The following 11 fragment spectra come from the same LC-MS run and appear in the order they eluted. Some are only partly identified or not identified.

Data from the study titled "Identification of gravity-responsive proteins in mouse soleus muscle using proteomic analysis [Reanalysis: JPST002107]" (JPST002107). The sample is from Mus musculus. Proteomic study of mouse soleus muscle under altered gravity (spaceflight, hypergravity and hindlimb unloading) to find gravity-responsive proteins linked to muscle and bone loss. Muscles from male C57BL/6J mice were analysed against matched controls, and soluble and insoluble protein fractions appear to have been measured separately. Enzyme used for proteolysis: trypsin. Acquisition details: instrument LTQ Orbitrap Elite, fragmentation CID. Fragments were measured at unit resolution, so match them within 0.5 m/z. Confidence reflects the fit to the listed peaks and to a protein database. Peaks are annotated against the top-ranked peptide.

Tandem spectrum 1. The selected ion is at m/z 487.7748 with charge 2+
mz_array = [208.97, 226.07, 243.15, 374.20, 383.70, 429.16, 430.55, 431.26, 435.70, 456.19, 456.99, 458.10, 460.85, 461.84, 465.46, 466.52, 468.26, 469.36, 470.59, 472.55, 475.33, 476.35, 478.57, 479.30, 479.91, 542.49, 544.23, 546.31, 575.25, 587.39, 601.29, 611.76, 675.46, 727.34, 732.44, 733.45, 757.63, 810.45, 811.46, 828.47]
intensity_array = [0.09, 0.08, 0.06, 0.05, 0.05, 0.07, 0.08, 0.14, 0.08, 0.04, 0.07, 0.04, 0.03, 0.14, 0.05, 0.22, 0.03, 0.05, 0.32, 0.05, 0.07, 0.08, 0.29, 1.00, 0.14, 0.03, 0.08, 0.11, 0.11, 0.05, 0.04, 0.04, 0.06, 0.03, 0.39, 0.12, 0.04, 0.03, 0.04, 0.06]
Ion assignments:
  431.26 y3 +K[Carbamidomethyl]VK
  546.31 y4 +D
  732.44 y5 +W
  243.15 b2 +NK
  429.16 b3 +W
  544.23 b4 +D
  828.47 b6 +K[Carbamidomethyl]V
  226.07 b2-NH3
  810.45 b6-H2O
  811.46 b6-NH3
  478.57 precursor-H2O++
  733.45 y5 iso1
Suggested sequence: NKWDK[Carbamidomethyl]VK (confidence 65%); or NKWD[Carbamidomethyl]KVK (confidence 10%); or something else (confidence 25%)
The fragments leave the site open.
Precursor neutral mass: 973.535 Da

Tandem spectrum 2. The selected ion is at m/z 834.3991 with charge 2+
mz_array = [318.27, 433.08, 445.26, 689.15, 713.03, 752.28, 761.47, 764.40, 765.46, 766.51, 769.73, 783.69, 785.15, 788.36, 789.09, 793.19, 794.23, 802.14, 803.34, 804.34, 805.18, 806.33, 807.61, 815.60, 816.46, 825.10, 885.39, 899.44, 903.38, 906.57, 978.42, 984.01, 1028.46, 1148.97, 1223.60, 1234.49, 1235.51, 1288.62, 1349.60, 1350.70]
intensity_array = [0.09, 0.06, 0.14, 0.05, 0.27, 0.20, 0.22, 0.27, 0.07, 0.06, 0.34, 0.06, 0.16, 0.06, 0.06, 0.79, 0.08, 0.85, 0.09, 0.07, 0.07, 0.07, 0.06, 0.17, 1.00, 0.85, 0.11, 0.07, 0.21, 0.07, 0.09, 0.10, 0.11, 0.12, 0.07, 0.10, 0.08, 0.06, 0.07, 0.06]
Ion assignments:
  445.26 y4
  764.40 y7 +GM[Oxidation]D
  978.42 y9 +VD
  713.03 y13++
  769.73 y14++ +I
  689.15 b6
  788.36 b7 +V
  903.38 b8 +D
  885.39 b8-H2O
  825.10 precursor-H2O++
  765.46 y7 iso1
Suggested sequence: EIHGHDVDGM[Oxidation]DLGKK isolated at M+1 (confidence 90%)
Elemental formula: C69H111N21O25S; Explained intensity: 33%; Protein: Myozenin-2 (Myoz2, Q9JJW5); Precursor neutral mass: 1666.784 Da (M+1 peak)

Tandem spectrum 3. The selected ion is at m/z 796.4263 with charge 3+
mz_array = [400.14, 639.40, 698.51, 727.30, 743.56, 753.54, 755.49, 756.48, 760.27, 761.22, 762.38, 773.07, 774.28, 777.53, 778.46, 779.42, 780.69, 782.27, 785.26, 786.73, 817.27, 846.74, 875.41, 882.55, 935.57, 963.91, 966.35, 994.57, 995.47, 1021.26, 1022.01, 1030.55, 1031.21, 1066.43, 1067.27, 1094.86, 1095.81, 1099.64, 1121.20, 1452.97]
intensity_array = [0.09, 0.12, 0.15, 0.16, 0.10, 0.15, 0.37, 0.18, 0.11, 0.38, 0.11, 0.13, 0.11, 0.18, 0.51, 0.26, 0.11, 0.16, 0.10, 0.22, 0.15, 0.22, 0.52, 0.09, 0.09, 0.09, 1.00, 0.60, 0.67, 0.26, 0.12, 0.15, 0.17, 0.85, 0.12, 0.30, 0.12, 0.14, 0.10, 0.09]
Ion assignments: no assignments
Suggested sequence: no peptide assigned
Precursor neutral mass: 2386.257 Da

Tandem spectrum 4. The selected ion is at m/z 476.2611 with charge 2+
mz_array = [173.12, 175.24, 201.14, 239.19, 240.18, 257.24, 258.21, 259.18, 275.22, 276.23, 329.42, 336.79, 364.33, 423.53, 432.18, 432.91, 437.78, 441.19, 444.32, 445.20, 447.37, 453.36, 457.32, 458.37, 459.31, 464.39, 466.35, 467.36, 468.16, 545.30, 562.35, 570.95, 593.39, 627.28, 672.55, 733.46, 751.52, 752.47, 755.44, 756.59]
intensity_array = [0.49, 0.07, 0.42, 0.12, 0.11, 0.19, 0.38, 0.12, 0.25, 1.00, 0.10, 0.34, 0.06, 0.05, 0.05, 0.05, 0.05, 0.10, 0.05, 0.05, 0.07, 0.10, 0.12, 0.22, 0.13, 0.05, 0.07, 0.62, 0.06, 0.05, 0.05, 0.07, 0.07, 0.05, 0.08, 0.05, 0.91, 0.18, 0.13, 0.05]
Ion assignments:
  593.39 y4
  751.52 y6 +GT
  432.91 y7++ +L
  201.14 b2 +SL
  258.21 b3 +G
  545.30 b5 +TE[Carbamidomethyl]
  276.23 y2-H2O
  733.46 y6-H2O
  173.12 a2
  467.36 precursor-H2O++
  752.47 y6 iso1
Suggested sequence: SLGTE[Carbamidomethyl]LFK (confidence 55%); or SLGTELFK[Carbamidomethyl] (confidence 15%); or something else (confidence 30%)
The fragments leave the site open.
Precursor neutral mass: 950.508 Da

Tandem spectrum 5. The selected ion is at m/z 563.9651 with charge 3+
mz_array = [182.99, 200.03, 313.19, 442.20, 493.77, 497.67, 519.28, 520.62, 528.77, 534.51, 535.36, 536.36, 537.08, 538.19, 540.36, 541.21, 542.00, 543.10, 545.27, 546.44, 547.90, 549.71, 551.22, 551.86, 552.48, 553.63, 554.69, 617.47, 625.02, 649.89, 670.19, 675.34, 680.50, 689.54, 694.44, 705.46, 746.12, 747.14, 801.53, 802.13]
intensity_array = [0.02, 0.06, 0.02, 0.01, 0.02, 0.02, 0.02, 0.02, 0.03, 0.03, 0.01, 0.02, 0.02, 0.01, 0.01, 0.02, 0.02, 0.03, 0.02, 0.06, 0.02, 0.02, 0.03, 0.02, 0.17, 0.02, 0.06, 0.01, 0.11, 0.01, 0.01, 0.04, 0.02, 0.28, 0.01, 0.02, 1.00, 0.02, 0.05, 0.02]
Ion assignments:
  546.44 y4
  551.22 y9++
  625.02 y10++ +F
  689.54 y11++ +E
  746.12 y12++ +L
  200.03 b2 +AQ
  313.19 b3 +L
  680.50 y11-H2O++
  182.99 b2-NH3
Suggested sequence: AQLEFN[Deamidated]QIKAEIER (confidence 90%); or AQLEFNQ[Deamidated]IKAEIER (confidence 5%)
The fragments leave the site open.
Elemental formula: C74H120N20O25; Mass error: +0.1 ppm; Explained intensity: 66%; Precursor neutral mass: 1688.873 Da

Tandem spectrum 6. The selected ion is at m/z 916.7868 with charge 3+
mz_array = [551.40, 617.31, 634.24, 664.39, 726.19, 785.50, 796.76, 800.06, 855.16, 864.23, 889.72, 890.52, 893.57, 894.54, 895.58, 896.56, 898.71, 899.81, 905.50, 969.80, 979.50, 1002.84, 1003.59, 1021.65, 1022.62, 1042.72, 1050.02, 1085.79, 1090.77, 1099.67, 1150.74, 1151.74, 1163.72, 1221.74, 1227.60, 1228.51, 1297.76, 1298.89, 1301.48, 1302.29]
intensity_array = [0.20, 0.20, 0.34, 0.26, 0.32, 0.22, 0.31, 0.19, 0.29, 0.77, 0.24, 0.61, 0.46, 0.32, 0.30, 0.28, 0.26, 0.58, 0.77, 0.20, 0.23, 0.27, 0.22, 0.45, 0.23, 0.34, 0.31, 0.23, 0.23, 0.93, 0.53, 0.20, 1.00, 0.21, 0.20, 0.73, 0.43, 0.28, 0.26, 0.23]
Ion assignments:
  551.40 y4
  664.39 y5 +I
  893.57 y7 +TQ
  1021.65 y8 +Q
  1150.74 y9 +E
  1297.76 y10 +F
  855.16 y22+++
  617.31 b11++
  800.06 b14++ +SMF
  1099.67 b19++
  1163.72 b20++ +Q
  1228.51 b21++ +E
  1003.59 y8-H2O
  1090.77 b19-H2O++
  894.54 y7 iso1
  1022.62 y8 iso1
  1151.74 y9 iso1
  1298.89 y10 iso1
Suggested sequence: K[Carboxymethyl]RIEGGSSNVFSMFEQTQIQEFK (confidence 30%); or something else (confidence 70%)
Precursor neutral mass: 2747.339 Da

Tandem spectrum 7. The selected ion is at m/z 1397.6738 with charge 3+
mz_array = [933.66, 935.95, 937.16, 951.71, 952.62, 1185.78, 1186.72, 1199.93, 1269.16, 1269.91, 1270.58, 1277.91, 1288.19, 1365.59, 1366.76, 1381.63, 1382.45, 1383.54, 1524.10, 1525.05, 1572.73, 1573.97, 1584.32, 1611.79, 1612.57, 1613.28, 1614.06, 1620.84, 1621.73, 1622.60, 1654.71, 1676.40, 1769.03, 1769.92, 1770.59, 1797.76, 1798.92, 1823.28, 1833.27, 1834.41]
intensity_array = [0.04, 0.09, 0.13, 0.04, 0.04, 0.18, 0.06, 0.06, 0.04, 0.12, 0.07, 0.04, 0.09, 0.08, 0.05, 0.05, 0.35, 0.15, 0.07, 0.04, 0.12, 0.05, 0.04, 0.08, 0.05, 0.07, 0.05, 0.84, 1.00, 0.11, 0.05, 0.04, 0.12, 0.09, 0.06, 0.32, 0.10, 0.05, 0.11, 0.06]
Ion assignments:
  935.95 y16++
  1185.78 y20++
  1269.91 y22++ +PA
  1382.45 y24++ +PQ
  1620.84 y28++
  1769.03 y31++ +PAQ
  1797.76 y32++ +G
  1833.27 y33++ +A
  1611.79 y28-H2O++
Suggested sequence: GVSSPVAGPAQPPPWPQPAPWSQ[Deamidated]PAFYDSSEQIASRDER (confidence 60%); or GVSSPVAGPAQPPPWPQPAPWSQPAFYDSSEQ[Deamidated]IASRDER (confidence 15%); or something else (confidence 25%)
The fragments leave the site open.
Precursor neutral mass: 4190.000 Da

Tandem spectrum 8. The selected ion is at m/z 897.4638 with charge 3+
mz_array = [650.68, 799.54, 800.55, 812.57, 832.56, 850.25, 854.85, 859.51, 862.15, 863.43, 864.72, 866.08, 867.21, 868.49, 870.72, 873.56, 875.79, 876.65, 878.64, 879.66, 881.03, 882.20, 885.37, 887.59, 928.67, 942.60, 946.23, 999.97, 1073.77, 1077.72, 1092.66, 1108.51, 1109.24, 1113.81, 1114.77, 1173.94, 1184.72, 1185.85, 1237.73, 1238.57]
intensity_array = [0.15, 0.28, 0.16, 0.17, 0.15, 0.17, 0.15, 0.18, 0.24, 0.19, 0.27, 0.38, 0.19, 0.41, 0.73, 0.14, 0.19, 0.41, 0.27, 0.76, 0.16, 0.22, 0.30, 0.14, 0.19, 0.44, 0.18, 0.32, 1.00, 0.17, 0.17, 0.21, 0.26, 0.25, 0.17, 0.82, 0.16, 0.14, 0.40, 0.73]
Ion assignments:
  799.54 y8
  928.67 y9 +E
  1113.81 y11 +GK
  1184.72 y12 +A
  942.60 y18++
  999.97 y19++ +D
  1073.77 y20++ +F
  1109.24 y21++ +A
  1173.94 y22++ +E
  1238.57 y23++ +E
  878.64 b8
  882.20 b16++
  800.55 y8 iso1
  1114.77 y11 iso1
  1185.85 y12 iso1
Suggested sequence: SKEEAFDAIC[Carbamidomethyl]Q[Deamidated]LIAGKEPANIGVTK (confidence 75%); or SKEEAFDAIC[Carbamidomethyl]QLIAGKEPAN[Deamidated]IGVTK (confidence 15%)
The fragments leave the site open.
Protein: Tubulin polymerization-promoting protein family member 3 (Tppp3, Q9CRB6); Precursor neutral mass: 2689.370 Da

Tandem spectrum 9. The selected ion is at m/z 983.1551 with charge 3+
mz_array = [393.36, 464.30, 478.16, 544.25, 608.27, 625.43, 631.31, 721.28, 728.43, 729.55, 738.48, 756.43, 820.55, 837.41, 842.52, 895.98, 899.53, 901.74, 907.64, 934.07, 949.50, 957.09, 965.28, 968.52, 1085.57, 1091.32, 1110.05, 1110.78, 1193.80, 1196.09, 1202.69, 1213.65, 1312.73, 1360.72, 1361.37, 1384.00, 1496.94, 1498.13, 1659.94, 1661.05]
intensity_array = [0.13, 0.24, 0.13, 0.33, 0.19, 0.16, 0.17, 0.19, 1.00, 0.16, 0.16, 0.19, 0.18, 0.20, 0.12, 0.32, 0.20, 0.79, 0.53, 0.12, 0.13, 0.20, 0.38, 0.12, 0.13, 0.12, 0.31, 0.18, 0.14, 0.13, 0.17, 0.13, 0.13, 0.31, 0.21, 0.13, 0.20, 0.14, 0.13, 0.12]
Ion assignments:
  544.25 y5
  631.31 y6 +S
  728.43 y7 +P
  842.52 y8 +N
  899.53 y9 +G
  1085.57 y11 +GE
  1360.72 y26++
  1213.65 b11
  1312.73 b12 +V
  1384.00 b13 +A
  1496.94 b14 +L
  1659.94 b15 +Y
  1110.05 b21++
  968.52 b9-H2O
  729.55 y7 iso1
  1498.13 b14 iso1
  1661.05 b15 iso1
Suggested sequence: LIPDTPYSVNIVALYSDGEGNPSPSQGR isolated at M+1 (confidence 90%)
Elemental formula: C129H200N34O45; Explained intensity: 43%; Protein: Collagen alpha-1(XII) chain (Col12a1, Q60847); Precursor neutral mass: 2946.443 Da (M+1 peak)

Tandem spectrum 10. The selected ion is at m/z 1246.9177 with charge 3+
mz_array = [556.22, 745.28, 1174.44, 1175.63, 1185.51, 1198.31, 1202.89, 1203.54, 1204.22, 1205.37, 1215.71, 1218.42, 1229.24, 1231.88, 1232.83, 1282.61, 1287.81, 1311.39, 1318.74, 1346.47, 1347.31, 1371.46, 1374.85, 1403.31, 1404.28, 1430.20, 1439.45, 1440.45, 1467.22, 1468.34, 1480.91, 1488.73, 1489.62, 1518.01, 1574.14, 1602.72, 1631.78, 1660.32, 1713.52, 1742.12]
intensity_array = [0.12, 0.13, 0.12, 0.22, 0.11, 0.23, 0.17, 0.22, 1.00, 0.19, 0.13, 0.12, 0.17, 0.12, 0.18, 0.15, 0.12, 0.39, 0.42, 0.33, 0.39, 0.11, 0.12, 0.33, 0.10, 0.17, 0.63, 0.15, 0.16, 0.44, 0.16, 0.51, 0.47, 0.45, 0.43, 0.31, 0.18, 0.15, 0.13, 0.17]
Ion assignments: no assignments
Suggested sequence: unknown
Precursor neutral mass: 3737.731 Da

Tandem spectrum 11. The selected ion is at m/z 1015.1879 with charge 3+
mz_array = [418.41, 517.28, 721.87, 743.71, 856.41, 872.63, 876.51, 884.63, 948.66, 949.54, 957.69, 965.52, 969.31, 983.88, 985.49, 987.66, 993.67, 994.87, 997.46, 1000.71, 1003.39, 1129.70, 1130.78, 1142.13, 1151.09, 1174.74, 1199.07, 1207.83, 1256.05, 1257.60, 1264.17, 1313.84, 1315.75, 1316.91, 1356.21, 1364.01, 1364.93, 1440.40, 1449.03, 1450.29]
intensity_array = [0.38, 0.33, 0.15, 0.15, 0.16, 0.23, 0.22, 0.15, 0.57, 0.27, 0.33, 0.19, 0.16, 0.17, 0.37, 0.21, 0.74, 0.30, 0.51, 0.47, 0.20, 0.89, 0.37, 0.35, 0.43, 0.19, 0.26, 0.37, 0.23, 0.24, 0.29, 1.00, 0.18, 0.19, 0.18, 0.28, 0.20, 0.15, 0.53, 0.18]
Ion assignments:
  418.41 y4
  517.28 y5 +V
  743.71 y7 +IL
  872.63 y8 +E
  1000.71 y9 +Q
  1129.70 y10 +E
  1315.75 y12 +SV
  1151.09 b20++
  1207.83 b21++ +I
  1264.17 b22++ +L
  1313.84 b23++ +V
  1142.13 b20-H2O++
  1440.40 b26-H2O++
  1449.03 b26++ or y26-H2O++
  1130.78 y10 iso1
Suggested sequence: Q[Deamidated]FAPIHAEAPEFIEM[Oxidation]SVEQEILVTGIK (confidence 35%); or QFAPIHAEAPEFIEM[Oxidation]SVEQEILVTGIK isolated at M+1 (confidence 20%); or Q[Deamidated]FAPIHAEAP[Oxidation]EFIEMSVEQEILVTGIK (confidence 10%); or QFAPIHAEAPEFIEM[Oxidation]SVEQ[Deamidated]EILVTGIK (confidence 5%); or something else (confidence 30%)
Precursor neutral mass: 3042.542 Da